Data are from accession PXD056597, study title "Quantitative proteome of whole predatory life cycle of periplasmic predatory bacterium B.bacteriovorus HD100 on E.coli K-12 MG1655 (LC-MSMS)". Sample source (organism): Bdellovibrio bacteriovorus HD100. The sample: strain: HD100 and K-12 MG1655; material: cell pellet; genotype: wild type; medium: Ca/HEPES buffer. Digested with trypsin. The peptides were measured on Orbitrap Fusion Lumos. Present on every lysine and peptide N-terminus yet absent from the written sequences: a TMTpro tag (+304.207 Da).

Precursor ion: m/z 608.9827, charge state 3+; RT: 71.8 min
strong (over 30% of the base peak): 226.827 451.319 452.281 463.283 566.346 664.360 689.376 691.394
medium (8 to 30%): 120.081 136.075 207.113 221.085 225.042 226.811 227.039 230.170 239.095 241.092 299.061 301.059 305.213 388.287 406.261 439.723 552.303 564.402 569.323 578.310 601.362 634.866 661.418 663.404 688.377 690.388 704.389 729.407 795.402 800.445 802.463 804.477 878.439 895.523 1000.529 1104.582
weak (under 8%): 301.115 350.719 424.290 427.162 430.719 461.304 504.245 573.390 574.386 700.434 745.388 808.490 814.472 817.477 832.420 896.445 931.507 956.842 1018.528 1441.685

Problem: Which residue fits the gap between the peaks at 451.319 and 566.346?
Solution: The gap amounts to 115.027; the matching residue is aspartate (D) at residue mass 115.027.

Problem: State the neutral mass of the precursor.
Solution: Neutral mass = 3 × (m/z − 1.00728) = 1823.926 Da.

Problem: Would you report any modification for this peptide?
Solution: Modifications to report: none.

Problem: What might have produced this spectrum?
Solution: FPDMTEAYDK (confidence 99%)

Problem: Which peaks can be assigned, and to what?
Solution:
imm F 120.081
imm Y 136.075
cleaved tag 305.213
a1 424.290
y1 451.319
b1 452.281
y2 566.346
b3 664.360
y3 729.407
b4 795.402
y4 800.445
b5-H2O 878.439
b5 896.445